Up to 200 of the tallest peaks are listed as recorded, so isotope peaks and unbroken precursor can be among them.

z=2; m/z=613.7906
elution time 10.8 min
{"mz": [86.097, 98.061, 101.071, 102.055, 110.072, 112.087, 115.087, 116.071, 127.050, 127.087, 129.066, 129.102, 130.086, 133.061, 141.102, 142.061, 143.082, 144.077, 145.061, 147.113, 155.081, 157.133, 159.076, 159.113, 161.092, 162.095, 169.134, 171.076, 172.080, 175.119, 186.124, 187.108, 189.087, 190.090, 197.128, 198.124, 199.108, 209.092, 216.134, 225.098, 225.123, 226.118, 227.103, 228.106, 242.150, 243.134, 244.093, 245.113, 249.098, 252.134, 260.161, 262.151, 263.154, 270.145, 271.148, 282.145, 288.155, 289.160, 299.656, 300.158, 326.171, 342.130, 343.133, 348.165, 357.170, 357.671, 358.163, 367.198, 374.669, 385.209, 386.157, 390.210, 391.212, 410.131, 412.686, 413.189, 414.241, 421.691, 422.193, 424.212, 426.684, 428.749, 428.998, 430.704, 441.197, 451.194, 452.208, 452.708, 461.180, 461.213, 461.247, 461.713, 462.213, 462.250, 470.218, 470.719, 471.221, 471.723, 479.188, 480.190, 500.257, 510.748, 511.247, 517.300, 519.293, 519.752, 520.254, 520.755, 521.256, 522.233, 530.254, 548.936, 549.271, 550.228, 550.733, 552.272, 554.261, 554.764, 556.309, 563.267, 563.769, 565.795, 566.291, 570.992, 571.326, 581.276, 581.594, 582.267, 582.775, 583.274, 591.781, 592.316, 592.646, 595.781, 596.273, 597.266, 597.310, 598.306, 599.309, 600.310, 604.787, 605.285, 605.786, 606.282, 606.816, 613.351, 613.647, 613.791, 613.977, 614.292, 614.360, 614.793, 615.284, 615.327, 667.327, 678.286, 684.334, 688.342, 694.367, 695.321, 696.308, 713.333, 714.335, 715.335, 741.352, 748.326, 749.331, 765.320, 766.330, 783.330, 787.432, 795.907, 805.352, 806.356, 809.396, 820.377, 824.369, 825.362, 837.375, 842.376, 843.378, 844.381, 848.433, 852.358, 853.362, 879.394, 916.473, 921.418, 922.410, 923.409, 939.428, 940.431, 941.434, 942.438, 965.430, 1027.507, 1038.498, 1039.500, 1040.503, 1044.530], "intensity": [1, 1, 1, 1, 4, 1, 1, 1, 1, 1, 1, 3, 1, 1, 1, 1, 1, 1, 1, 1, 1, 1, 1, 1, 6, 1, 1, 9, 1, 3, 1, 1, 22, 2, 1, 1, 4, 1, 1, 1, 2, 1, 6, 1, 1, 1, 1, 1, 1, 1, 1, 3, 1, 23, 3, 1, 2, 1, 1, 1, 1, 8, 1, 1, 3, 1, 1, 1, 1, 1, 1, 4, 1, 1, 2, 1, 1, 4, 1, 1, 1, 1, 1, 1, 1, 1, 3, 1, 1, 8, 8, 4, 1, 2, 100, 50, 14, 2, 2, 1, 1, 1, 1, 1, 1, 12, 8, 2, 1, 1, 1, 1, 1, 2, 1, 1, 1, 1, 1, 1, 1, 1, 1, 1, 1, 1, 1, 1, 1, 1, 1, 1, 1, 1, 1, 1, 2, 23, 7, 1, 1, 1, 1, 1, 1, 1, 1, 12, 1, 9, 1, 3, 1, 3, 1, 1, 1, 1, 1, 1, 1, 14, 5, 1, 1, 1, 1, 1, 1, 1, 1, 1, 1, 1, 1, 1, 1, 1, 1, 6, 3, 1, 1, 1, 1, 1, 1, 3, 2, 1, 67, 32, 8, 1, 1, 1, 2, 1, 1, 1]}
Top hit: TSVPEN(deam)HAQSR (99%)
PTMs: deamidation on N6; Chemical formula: C49H79N17O20; Backbone bonds with an ion: 10 of 10; Source protein: Serine/arginine repetitive matrix protein 2 (SRRM2, Q9UQ35); Organism: Homo sapiens; Precursor neutral mass: 1225.567 Da; Order not shown by the fragments: none
Explained peaks: 470.218 (y8^2), 939.428 (y8), 470.719 (y8^2 M+1), 940.431 (y8 M+1), 270.145 (b3-H2O), 598.306 (y5), 189.087 (b2), 471.221 (y8^2 M+2), 713.333 (y6), 519.752 (y9^2), 613.791 (parent^2), 171.076 (b2-H2O), 614.292 (parent^2 M+1), 941.434 (y8 M+2), 461.213 (y8-H2O^2), 461.247 (y4), 520.254 (y9^2 M+1), 342.130 (internal PEN(deam)), 599.309 (y5 M+1), 842.376 (y7), 227.103 (internal PE), 161.092 (a2), 714.335 (y6 M+1), 199.108 (internal PE-CO), 110.072 (H immonium), 461.713 (y8-H2O^2 M+1), 390.210 (y3), 421.691 (y7^2), 614.793 (parent^2 M+2), 175.119 (y1), 262.151 (y2), 271.148 (b3-H2O M+1), 357.170 (y6^2), 843.378 (y7 M+1), 921.418 (y8-H2O), 922.410 (y8-NH3), 1038.498 (y9), 412.686 (y7-H2O^2), 288.155 (b3), 520.755 (y9^2 M+2), 190.090 (b2 M+1), 479.188 (internal PEN(deam)H), 462.250 (y4 M+1), 550.228 (internal PEN(deam)HA), 471.723 (y8^2 M+3), 604.787 (parent-H2O^2), 357.671 (y6^2 M+1), 510.748 (y9-H2O^2), 422.193 (y7^2 M+1), 299.656 (y5^2), 1039.500 (y9 M+1), 923.409 (y8-NH3 M+1), 462.213 (y8-H2O^2 M+2), 600.310 (y5 M+2), 159.113 (internal SV-CO), 942.438 (y8 M+3), 678.286 (internal PEN(deam)HAQ), 343.133 (internal PEN(deam) M+1), 715.335 (y6 M+2), 605.285 (parent-H2O^2 M+1), 102.055 (E immonium), 511.247 (y9-H2O^2 M+1), 563.267 (y10^2), 260.161 (a3), 101.071 (Q immonium), 197.128 (internal VP), 348.165 (y6-H2O^2), 441.197 (internal VPEN(deam)), 748.326 (b7-H2O), 824.369 (y7-H2O), 605.786 (parent-H2O^2 M+2), 554.261 (y10-H2O^2), 844.381 (y7 M+2), 413.189 (y7-H2O^2 M+1), 169.134 (internal VP-CO), 391.212 (y3 M+1), 228.106 (internal PE M+1), 480.190 (internal PEN(deam)H M+1), 112.087 (R-NH3 immonium), 696.308 (y6-NH3), 581.276 (y5-NH3), 172.080 (b2-H2O M+1), 289.160 (b3 M+1), 385.209 (b4), 695.321 (y6-H2O), 965.430 (b9), 837.375 (b8), 374.669 (b7-H2O^2), 326.171 (internal VPE), 521.256 (y9^2 M+3), 300.158 (y5^2 M+1), 162.095 (a2 M+1), 749.331 (b7-H2O M+1), 367.198 (b4-H2O), 1040.503 (y9 M+2), 563.769 (y10^2 M+1), 187.108 (internal SV), 554.764 (y10-H2O^2 M+1), 263.154 (y2 M+1), 209.092 (internal PE-H2O), 606.282 (parent-H2O^2 M+3)

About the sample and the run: The sample was taken from Homo sapiens. Sample conditions: strain: HEK293T; material: cells; treatment: control immunoprecipitation. Protease used: trypsin. The technique used to fragment the peptides was HCD.